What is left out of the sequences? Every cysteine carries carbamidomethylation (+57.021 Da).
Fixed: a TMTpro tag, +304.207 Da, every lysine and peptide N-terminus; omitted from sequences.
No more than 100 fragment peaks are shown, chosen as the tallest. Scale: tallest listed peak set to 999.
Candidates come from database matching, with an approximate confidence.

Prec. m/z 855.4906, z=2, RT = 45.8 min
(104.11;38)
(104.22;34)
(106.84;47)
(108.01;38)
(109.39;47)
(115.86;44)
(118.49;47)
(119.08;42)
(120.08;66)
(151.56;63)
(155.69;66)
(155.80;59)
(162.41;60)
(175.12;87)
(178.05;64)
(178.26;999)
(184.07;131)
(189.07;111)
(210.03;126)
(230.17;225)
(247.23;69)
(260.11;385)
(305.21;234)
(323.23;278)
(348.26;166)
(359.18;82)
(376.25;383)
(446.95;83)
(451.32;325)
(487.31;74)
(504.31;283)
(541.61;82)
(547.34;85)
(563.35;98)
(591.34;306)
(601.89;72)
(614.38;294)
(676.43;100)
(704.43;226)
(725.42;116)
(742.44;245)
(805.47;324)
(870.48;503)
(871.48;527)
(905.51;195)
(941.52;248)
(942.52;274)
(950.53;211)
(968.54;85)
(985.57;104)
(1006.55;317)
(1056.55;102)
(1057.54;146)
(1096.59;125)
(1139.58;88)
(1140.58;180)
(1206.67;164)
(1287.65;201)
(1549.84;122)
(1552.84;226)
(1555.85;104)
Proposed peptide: AQSLTYQYK
Assignment confidence: secure, 99%
Other candidates: -
Mods: only the fixed ones
Precursor error: +1.2 ppm
Matched intensity: 39%
Bonds covered: 8 of 8
Protein match: Elongator complex protein 6 (Elp6, Q8BK75)
Neutral mass: 1708.967 Da
Residues the ladder does not order: none
Marked peaks: 376.25 = b1+, 451.32 = y1+, 805.47 = b5+, 1006.55 = y5+, 591.34 = b3+, 614.38 = y2+, 504.31 = b2+, 742.44 = y3+, 305.21 = tag ion, 704.43 = b4+, 950.53 = b6-H2O+, 905.51 = y4+, 348.26 = a1+, 1206.67 = y7+, 1096.59 = b7+, 725.42 = y3-NH3+, 676.43 = a4+, 563.35 = a3+, 968.54 = b6+

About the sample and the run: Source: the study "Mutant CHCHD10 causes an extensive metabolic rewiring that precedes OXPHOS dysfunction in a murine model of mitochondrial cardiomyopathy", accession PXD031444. Sampled organism(s): Mus musculus. Protease: trypsin. Instrument: Orbitrap Fusion Lumos (fragmentation by HCD).